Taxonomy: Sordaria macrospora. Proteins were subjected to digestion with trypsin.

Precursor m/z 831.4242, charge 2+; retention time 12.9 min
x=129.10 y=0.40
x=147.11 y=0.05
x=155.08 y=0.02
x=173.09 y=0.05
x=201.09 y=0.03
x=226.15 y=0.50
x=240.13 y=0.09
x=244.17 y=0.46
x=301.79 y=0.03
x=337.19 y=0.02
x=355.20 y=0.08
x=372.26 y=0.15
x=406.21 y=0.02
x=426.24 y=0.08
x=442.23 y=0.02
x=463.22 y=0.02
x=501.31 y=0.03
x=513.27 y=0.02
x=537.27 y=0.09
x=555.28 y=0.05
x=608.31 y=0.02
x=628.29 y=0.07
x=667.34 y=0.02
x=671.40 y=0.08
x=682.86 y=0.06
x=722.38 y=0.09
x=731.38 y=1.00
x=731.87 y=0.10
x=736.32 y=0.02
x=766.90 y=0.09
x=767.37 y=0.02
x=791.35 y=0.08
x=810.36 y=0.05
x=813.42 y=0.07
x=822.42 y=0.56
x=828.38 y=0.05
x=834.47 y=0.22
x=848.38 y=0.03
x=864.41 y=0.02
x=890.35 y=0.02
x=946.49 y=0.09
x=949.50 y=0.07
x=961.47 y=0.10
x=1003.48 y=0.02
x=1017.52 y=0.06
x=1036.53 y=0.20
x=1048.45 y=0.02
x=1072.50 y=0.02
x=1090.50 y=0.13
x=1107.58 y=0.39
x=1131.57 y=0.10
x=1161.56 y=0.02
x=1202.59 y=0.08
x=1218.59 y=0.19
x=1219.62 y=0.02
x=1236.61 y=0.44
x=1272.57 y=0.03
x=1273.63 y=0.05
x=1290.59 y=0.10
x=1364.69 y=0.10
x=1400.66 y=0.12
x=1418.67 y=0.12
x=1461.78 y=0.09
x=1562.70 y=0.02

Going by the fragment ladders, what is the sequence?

Converting the precursor at m/z 831.4242 (2+) to neutral mass gives 1660.834 Da.

y ladder as read from the C-terminus, with water plus a proton (19.018) as the base:
y1 147.11: +128.09 = K
y2 244.17: +97.06 = P
y3 372.26: +128.09 = K
y4 501.31: +129.05 = E
y6 671.40: +170.09 = a mass that would fit A + V, or G + L/I
y7 834.47: +163.07 = Y
y8 949.50: +115.03 = D
y9 1036.53: +87.03 = S
y10 1107.58: +71.05 = A
y11 1236.61: +129.03 = E
y12 1364.69: +128.08 = K
From the end of the y ladder to the whole peptide (MH+): 297.15 = a gap, not read here

b ladder from the N-terminus, baseline proton = 1.007:
b2 201.09: +200.08 = a mass that would fit A + E
b4 426.24: +225.15 = a mass that would fit K + P
b5 555.28: +129.04 = E
b ion 828.38: +273.10 = a mass that would fit C(+57.02) + L/I, or S + W
b ion 1048.45: +220.07 = a mass that would fit G + Y
b ion 1290.59: +242.14 = a mass that would fit E + L/I, or K + N
b ion 1418.67: +128.08 = K
Last b ion to MH+ minus water: 225.16 = a mass that would fit K + P

The complement of y 1364.69 lies 97.07 from b 201.09: P
The complement of y 671.40 lies 57.00 from b 1048.45: G
The complement of y 501.31 lies 113.09 from b 1048.45: L/I

Combined: <200.08>PKEASDYGLEKPK. These steps give only the mass of each gap. I and L are not distinguished.

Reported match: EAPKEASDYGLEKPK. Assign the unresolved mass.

The gap of 200.08 is EA, calculated 200.080.
Whole peptide: calculated 1660.831 Da, measured 1660.834.

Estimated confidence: confident
Annotation: 129.10: y1-H2O; 147.11: y1; 173.09: a2; 201.09: b2; 226.15: y2-H2O; 244.17: y2; 337.19: PKE-H2O internal; 355.20: PKE internal; 372.26: y3; 426.24: b4; 463.22: YGLE internal; 501.31: y4; 513.27: PKEAS internal; 537.27: b5-H2O; 555.28: b5; 608.31: b6-H2O; 628.29: PKEASD internal; 671.40: y6; 682.86: y12 2+; 722.38: y13-H2O 2+; 731.38: y13 2+; 766.90: y14 2+; 810.36: b8-H2O; 822.42: parent-H2O 2+; 828.38: b8; 834.47: y7; 949.50: y8; 1036.53: y9; 1048.45: b10; 1107.58: y10; 1161.56: b11; 1218.59: y11-H2O; 1236.61: y11; 1272.57: b12-H2O; 1290.59: b12; 1364.69: y12; 1400.66: b13-H2O; 1418.67: b13; 1461.78: y13